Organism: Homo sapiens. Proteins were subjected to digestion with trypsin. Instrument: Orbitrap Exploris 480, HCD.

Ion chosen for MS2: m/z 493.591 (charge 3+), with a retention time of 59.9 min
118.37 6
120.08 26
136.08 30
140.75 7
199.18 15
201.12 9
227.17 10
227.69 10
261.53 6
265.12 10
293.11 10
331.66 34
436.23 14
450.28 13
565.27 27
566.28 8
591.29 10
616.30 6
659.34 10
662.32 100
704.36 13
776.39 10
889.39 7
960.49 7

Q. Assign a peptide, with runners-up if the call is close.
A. LLYEANLPENFR - 0.99

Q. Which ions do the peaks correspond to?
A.
* 120.08 = imm F
* 136.08 = imm Y
* 199.18 = a(2)
* 227.17 = b(2)
* 331.66 = y(5)^2
* 436.23 = y(3)
* 565.27 = y(4)
* 662.32 = y(5)
* 704.36 = b(6)
* 960.49 = y(8)

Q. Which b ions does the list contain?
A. b2 and b6.

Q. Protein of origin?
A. Stromal membrane-associated protein 1 (SMAP1, Q8IYB5), residues 96 to 107.

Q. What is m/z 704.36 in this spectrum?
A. That peak, m/z 704.36, is b(6): the first 6 residues (LLYEAN), charge 1+.